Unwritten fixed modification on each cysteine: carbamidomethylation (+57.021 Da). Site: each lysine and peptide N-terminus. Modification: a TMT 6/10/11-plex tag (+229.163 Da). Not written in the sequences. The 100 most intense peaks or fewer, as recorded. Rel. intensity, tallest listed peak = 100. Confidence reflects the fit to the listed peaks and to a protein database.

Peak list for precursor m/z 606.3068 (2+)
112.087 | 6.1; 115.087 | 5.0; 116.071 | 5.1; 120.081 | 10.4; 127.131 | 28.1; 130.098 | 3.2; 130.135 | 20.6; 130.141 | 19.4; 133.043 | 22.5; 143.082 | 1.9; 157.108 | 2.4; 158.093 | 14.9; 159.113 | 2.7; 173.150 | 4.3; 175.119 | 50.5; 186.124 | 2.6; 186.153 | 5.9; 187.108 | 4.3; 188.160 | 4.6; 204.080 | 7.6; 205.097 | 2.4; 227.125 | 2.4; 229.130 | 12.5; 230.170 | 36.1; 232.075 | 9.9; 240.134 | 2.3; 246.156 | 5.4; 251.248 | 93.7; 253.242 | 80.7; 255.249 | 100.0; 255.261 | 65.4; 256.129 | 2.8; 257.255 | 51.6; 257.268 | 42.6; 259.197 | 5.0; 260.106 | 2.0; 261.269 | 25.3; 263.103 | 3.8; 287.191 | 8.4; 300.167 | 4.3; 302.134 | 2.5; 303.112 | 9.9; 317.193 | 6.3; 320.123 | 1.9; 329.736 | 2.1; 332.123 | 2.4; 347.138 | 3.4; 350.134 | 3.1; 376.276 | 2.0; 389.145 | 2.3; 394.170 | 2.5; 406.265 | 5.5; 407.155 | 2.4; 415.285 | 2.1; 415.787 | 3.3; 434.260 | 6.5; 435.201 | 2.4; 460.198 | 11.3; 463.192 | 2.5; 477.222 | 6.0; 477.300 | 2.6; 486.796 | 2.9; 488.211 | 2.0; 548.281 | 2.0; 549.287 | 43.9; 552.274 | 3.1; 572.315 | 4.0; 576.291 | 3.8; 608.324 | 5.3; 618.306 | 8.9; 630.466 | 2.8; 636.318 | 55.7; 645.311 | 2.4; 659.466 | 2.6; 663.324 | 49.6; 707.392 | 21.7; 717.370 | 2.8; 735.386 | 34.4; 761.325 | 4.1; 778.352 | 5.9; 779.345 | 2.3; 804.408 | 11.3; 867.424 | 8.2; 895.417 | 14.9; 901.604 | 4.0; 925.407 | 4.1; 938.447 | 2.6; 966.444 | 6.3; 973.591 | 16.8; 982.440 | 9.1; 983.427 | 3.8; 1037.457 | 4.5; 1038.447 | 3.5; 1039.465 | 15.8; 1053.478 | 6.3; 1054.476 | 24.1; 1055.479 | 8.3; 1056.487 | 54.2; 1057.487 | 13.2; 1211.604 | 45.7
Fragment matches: 636.32 b4, 175.12 y1, 663.32 y6, 1211.60 parent, 549.29 b3, 230.17 intact tag, 735.39 b5, 127.13 tag reporter, 133.04 imm C(cam), 707.39 a5, 130.14 tag reporter, 130.14 tag reporter, 895.42 b6, 158.09 y1-NH3, 229.13 y2-NH3, 460.20 y4-NH3, 120.08 imm F, 303.11 int CAA, 618.31 b4-H2O, 287.19 b1, 867.42 a6, 434.26 b2, 317.19 y3, 112.09 imm R-NH3, 477.22 y4, 778.35 y7, 406.27 a2, 246.16 y2, 608.32 a4, 259.20 a1, 300.17 y3-NH3, 761.33 y7-NH3, 576.29 y5, 347.14 int SVC, 350.13 int FDS, 717.37 b5-H2O, 302.13 int DSV, 157.11 y1-H2O, 645.31 y6-H2O, 332.12 int FDS-H2O
Putative peptide: GFDSVCAAR, secure
Modified residues: only the fixed ones
Formula: C48[13C]4H83N14[15N]O16S
Calculated monoisotopic mass: 1210.5967 Da
Share of listed intensity explained: 44%
From protein: Epoxide hydrolase (A0A3Q2G855)
Position in protein: 195-203
Species: Cyprinodon variegatus
Observed mass: 1210.599 Da

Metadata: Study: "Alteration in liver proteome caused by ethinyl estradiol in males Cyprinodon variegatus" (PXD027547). Species: Cyprinodon variegatus. Sample details: run type: fraction series; material: liver; sex: male; TMT mix: 5 ethinyl estradiol 100 ng/L pools and 5 solvent control (DMSO) pools; time: 7 days exposure. Protein digestion was performed with trypsin. The mass spectrometer used for acquisition was LTQ Orbitrap Elite.